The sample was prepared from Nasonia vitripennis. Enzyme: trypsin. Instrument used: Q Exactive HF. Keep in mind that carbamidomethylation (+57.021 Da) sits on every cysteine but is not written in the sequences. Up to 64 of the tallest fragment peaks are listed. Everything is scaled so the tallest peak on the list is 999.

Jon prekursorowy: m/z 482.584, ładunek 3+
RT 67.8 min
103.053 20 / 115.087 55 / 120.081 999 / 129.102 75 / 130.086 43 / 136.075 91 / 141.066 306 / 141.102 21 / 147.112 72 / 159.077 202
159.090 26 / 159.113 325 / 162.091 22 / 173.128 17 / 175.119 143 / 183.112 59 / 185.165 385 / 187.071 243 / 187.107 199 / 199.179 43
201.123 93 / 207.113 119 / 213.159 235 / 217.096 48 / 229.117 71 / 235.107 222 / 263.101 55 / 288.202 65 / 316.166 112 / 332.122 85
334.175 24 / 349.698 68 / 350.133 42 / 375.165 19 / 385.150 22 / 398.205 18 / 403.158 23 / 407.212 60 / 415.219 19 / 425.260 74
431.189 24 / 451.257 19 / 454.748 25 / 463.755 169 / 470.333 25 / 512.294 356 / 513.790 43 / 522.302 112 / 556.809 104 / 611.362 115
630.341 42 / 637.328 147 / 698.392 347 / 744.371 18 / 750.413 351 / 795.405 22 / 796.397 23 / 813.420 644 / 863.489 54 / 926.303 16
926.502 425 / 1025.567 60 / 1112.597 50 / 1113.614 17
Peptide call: ADFSVLDSVSHIR
Certainty: 99%
Competing matches: -
Formula: C63H100N18O21; Intensity explained: 79%; Backbone bonds with an ion: 11 of 12; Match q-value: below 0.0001; Source protein: Aminopeptidase (A0A7M7GI85); Organism: Nasonia vitripennis
Peak annotations:
120.081	Imm-F
159.077	a_2
159.113	int(SV-28)
175.119	y_1
185.165	int(VL-28)
187.071	b_2
187.107	int(SV)
201.123	int(LD-28)
207.113	int(FS-28)
213.159	int(VL)
217.096	int(FS-18)
229.117	int(LD)
235.107	int(FS)
263.101	int(DF)
288.202	y_2
316.166	int(FSV-18)
332.122	int(DFS-18)
334.175	int(FSV)
349.698	y_6(2+)
350.133	int(DFS)
398.205	y_7-18(2+)
403.158	b_4-18
407.212	y_7(2+)
415.219	int(SVLD)
425.260	y_3
454.748	y_8-18(2+)
463.755	y_8(2+)
512.294	y_4
556.809	y_10(2+)
611.362	y_5
630.341	y_11(2+)
698.392	y_6
795.405	y_7-18
796.397	y_7-17
813.420	y_7
926.502	y_8
1025.567	y_9
1112.597	y_10